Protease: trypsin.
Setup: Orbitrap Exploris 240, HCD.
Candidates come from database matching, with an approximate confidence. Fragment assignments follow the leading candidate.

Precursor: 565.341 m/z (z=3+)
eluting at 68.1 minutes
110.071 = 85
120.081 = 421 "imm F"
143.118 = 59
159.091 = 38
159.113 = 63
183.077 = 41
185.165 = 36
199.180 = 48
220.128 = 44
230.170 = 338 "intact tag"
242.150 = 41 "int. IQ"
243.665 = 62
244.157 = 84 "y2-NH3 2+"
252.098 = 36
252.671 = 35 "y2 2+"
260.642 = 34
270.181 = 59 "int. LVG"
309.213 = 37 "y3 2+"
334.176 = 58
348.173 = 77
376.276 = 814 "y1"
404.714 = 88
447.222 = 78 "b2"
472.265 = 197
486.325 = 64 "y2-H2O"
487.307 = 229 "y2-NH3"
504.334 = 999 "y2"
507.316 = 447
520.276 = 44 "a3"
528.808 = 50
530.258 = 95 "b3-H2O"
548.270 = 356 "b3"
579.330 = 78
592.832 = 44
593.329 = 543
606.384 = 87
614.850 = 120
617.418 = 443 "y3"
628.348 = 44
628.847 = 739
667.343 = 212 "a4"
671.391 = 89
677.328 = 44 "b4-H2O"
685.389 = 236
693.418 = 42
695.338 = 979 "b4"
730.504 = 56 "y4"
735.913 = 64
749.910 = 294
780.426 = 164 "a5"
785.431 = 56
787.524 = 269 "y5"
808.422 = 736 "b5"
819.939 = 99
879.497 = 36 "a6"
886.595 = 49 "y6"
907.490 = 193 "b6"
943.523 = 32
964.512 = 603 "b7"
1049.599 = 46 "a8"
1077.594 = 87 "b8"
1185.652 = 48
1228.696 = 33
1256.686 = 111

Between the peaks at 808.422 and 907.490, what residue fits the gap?
Gap: 99.068 | Match: valine (V) | Residue mass: 99.068

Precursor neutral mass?
1693.001 Da, from (m/z − 1.00728) × 3.

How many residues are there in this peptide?
11 amino acid residues.

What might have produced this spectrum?
[TMT6plex]-GC[Carbamidomethyl]TFLVGLIQK[TMT6plex] - high, 99%
Apparently also in the isolation window: [TMT6plex]-TIRPMDIEAIEASVMK[TMT6plex]/4 at m/z 566.32, with 507.32 [y2], 606.38 [y3], 693.42 [y4], 943.52 [b6], 1185.65 [b8], 1256.69 [b9]